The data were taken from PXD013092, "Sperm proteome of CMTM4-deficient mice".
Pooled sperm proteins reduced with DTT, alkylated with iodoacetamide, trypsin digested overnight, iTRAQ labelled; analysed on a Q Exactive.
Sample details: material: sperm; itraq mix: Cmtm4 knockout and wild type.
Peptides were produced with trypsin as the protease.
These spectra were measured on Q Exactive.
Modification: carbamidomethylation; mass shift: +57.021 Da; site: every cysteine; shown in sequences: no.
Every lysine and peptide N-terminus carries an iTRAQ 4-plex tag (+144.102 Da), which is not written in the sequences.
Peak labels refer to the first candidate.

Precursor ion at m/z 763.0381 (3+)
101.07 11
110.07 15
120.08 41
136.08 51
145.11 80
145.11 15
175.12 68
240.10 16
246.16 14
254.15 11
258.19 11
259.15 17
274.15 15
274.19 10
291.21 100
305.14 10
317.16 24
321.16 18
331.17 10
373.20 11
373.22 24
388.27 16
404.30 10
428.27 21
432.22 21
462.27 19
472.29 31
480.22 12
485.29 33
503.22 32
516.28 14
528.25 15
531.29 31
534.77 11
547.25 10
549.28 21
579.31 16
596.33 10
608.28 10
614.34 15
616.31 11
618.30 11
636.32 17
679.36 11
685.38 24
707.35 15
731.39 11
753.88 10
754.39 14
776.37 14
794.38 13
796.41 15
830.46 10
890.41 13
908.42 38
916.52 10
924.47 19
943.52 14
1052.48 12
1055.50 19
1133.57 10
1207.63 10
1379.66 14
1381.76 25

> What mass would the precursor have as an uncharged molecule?
It comes to 2286.092 Da, via (m/z − 1.00728) × 3.

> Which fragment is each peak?
101.07 [immonium Q]; 110.07 [immonium H]; 120.08 [immonium F]; 136.08 [immonium Y]; 145.11 [tag ion]; 274.19 [y1-17]; 291.21 [y1]; 428.27 [y2]; 485.29 [y3]; 549.28 [b3]; 596.33 [y4-18]; 614.34 [y4]; 618.30 [b4-18]; 636.32 [b4]; 679.36 [a5]; 685.38 [y5]; 707.35 [b5]; 776.37 [b6-18]; 794.38 [b6]; 796.41 [y6-17]; 890.41 [b7-18]; 908.42 [b7]; 924.47 [y7-17]; 1055.50 [b8]; 1379.66 [y10]

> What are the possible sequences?
1. FEQSASNFYQQQAEGHK, probability 99%

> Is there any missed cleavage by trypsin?
None present.

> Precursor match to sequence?
The expected m/z is 763.0376, making the error +0.7 ppm.